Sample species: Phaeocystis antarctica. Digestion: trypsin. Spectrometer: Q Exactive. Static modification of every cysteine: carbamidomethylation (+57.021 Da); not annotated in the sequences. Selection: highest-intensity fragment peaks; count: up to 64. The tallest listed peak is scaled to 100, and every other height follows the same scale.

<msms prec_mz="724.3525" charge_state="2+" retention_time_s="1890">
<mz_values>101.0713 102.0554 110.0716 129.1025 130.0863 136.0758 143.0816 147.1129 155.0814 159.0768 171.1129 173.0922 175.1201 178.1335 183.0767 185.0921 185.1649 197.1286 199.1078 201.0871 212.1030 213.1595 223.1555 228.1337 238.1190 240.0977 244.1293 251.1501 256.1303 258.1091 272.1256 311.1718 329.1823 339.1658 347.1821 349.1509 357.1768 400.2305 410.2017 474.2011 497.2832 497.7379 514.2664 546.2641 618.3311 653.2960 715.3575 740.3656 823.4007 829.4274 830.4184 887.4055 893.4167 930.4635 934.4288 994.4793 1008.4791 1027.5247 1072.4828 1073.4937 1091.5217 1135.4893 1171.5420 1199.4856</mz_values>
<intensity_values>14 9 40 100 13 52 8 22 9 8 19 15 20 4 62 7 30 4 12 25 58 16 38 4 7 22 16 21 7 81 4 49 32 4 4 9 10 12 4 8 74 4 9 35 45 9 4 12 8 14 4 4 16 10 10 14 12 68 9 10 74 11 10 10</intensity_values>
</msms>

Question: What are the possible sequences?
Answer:
#1 EAGVPTGAM[+15.9949]PCTLK, probability 99%

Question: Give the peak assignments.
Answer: 147.11: y1 +K; 618.33: y5; 893.42: y8 +GAM[+15.9949]; 994.48: y9 +T; 497.74: y9++; 1091.52: y10 +P; 546.26: y10++; 201.09: b2 +EA; 258.11: b3 +G; 357.18: b4 +V; 129.10: y1-H2O; 130.09: y1-NH3; 829.43: y8-CH4SO; 1027.52: y10-CH4SO; 514.27: y10-CH4SO++; 183.08: b2-H2O; 240.10: b3-H2O; 339.17: b4-H2O; 102.06: a1; 173.09: a2; 329.18: a4; 228.13: int. AGV; 238.12: int. PTG-H2O; 256.13: int. PTG; 474.20: int. PTGAM[+15.9949]

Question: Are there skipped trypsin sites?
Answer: No.

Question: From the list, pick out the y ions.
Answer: y1, y5, y8, y9 and y10.

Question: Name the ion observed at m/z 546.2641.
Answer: The annotation at m/z 546.2641 is y10++, which stands for the last 10 residues (PTGAMPCTLK), charge 2+.